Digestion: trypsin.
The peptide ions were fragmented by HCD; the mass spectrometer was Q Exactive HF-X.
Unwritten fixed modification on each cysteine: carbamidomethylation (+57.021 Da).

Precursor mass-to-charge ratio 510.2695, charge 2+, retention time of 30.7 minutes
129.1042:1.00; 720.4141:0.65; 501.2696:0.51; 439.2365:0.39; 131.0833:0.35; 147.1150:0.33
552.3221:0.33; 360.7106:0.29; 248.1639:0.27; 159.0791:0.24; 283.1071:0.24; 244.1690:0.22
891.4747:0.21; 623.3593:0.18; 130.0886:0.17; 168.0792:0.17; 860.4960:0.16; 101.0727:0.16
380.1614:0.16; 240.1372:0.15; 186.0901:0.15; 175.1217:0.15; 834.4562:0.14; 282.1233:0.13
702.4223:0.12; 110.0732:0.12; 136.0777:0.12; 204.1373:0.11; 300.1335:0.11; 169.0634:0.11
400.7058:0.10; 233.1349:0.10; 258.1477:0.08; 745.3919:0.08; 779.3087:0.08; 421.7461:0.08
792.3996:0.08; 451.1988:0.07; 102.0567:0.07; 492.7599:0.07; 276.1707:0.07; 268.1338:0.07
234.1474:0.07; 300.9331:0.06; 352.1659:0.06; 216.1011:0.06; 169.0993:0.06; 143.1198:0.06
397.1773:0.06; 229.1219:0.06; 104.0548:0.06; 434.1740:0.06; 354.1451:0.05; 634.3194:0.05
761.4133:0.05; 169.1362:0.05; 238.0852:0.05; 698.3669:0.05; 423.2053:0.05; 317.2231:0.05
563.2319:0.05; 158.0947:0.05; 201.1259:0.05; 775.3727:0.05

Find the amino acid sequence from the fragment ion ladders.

A neutral mass of 1018.524 Da follows from the precursor at m/z 510.2695 with charge 2+.

y series, reading in from the C-terminus, initial value water plus a proton (19.018):
y1 175.1217: +156.1039 = R
y2 276.1707: +101.0490 = T
y3 439.2365: +163.0658 = Y
y4 552.3221: +113.0856 = L/I
y5 623.3593: +71.0372 = A
y6 720.4141: +97.0548 = P
y7 834.4562: +114.0421 = N
y8 891.4747: +57.0185 = G
Delta (MH+ - last y): 128.06 = Q

Beginning at a proton (1.007), read the b ions from the N-terminus:
b2 186.0901: +185.0828 = perhaps A + N, or G + Q (order unknown)
b3 300.1335: +114.0434 = N

Answer: the peptide is QGNPAIYTR, with calculated mass 1018.520 Da. Telling L from I takes more than these masses.

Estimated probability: 90%
Matched peaks:
mz,ion
101.0727,a1
136.0777,imm(Y)
158.0947,a2
168.0792,b2-18
169.0634,b2-17
169.0993,int PA
175.1217,y1
186.0901,b2
276.1707,y2
282.1233,b3-18
283.1071,b3-17
300.1335,b3
360.7106,y6^2+
380.1614,b4-17
439.2365,y3
451.1988,b5-17
501.2696,precursor-18^2+
552.3221,y4
623.3593,y5
720.4141,y6
834.4562,y7
891.4747,y8
Probably co-isolated: SAGTSAQVLGK, charge 2, m/z 509.79; its peaks: y1 147.1150, b2 159.0791, y2 204.1373, b3 216.1011, y3 317.2231, y7 702.4223, y9 860.4960